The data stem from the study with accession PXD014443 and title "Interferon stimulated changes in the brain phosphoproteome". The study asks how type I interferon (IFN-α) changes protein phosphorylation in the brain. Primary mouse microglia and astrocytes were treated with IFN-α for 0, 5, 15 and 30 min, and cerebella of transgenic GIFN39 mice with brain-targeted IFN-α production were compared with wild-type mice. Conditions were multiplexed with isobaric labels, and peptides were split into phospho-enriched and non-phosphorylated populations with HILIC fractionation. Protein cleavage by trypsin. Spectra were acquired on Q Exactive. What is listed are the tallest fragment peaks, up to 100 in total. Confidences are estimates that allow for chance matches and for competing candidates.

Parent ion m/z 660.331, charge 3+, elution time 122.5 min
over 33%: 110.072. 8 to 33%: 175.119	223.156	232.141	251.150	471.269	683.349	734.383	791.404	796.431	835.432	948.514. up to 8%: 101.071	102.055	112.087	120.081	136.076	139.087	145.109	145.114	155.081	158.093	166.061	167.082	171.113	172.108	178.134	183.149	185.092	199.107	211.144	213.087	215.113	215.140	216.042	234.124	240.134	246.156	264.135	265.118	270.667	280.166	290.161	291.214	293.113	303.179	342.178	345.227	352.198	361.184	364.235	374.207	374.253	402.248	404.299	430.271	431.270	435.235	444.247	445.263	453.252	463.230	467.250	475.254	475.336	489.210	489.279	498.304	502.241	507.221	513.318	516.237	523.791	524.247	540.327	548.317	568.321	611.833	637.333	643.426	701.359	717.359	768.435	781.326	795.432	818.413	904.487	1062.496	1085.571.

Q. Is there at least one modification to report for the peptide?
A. Yes. Modification list: an iTRAQ 4-plex tag on the N-terminus and phosphorylation on S4.

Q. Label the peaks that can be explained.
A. 102.055 immonium E | 110.072 immonium H | 112.087 immonium R-NH3 | 136.076 immonium Y | 145.109 tag ion | 158.093 y1-NH3 | 171.113 int. AV | 175.119 y1 | 183.149 int. PI-CO | 185.092 int. PD-CO | 199.107 int. TP | 211.144 int. PI | 213.087 int. PD | 215.113 y2-NH3 | 215.140 int. IT | 223.156 int. LH-CO | 232.141 b1 | 251.150 int. LH | 265.118 int. YE-CO | 293.113 int. YE | 303.179 b2 | 352.198 int. HIT | 361.184 y3 | 364.235 int. LHI | 374.207 int. PIY | 374.253 a3 | 402.248 b3 | 463.230 int. PDLH | 467.250 b8-H3PO4 2+ | 471.269 b4-H3PO4 | 475.254 int. TPIY | 507.221 y4-NH3 | 516.237 b8 2+ | 523.791 b9-H3PO4 2+ | 524.247 y4 | 568.321 b5-H3PO4 | 637.333 y5 | 683.349 b6-H3PO4 | 717.359 y6-NH3 | 734.383 y6 | 781.326 b6 | 796.431 b7-H3PO4 | 835.432 y7 | 948.514 y8 | 1085.571 y9

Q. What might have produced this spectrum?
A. [iTRAQ4plex]-SAVS[Phospho]PDLHITPIYEGR (99%)

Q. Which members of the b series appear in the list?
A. b1, b2, b3, b6 and b8.

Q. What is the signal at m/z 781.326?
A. The ion observed at m/z 781.326 is b6. It represents the first 6 residues (SAVSPD), charge 1+.